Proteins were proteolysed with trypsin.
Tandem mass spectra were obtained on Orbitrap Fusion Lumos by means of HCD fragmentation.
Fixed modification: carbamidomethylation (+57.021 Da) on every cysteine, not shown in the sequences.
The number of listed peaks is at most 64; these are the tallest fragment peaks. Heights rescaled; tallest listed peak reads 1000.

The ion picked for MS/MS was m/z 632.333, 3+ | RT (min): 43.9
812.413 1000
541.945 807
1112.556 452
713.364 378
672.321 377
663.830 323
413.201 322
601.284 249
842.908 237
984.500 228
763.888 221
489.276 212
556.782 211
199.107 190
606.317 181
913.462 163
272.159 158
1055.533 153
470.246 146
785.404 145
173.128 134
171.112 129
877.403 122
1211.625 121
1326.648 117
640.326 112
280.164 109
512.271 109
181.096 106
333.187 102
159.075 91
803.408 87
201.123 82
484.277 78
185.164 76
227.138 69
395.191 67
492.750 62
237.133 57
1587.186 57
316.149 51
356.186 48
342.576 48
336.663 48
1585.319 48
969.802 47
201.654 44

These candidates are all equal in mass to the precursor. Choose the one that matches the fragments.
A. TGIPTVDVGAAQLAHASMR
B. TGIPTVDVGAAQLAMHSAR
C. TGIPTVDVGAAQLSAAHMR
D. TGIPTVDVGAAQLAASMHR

B.

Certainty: near certain, 99%
Assignments:
159.08 b2
171.11 GI internal
173.13 TV-CO internal
181.10 PT-H2O internal
199.11 PT internal
201.12 TV internal
272.16 b3
316.15 TVD internal
333.19 y3
336.66 y6 2+
413.20 PTVD internal
470.25 y4
492.75 y9 2+
512.27 PTVDV internal
541.95 y16 3+
556.78 y11 2+
601.28 y5
606.32 y12 2+
663.83 y13 2+
672.32 y6
713.36 y14 2+
763.89 y15 2+
785.40 y7
803.41 y16-H2O 2+
812.41 y16 2+
913.46 y8
984.50 y9
1055.53 y10
1112.56 y11
1211.63 y12
1326.65 y13